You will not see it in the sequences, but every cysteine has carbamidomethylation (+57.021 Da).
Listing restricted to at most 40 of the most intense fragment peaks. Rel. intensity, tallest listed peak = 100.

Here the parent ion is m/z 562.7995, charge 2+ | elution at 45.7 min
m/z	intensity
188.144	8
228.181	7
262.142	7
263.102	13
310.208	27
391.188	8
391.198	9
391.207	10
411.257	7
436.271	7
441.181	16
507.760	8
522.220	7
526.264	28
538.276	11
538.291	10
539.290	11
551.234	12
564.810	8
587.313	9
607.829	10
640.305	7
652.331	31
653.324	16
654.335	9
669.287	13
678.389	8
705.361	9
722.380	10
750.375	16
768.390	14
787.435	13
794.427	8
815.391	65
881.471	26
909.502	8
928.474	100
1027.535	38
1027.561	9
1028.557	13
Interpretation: PVLYNYLDK (99%)
Modified residues: none
Chemical formula: C54H81N11O15
Calculated mass: 1123.5914 Da
Precursor mass error: -6.1 ppm
Explained intensity: 50%
Cleavages seen: 7 of 8
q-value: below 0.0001
Fragment annotation: [(262.14, "y2+"), (310.21, "b3+"), (391.20, "int LYN"), (538.29, "y4+"), (587.31, "b5+"), (652.33, "y5+"), (722.38, "a6+"), (750.38, "b6+"), (815.39, "y6+"), (928.47, "y7+"), (1027.54, "y8+")]

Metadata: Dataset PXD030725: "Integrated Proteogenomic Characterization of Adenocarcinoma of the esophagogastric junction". Organism of origin: Homo sapiens. Sample details: material: esophagogastric junction tissue. The proteins had been digested by trypsin. The peptides were measured on autoflex.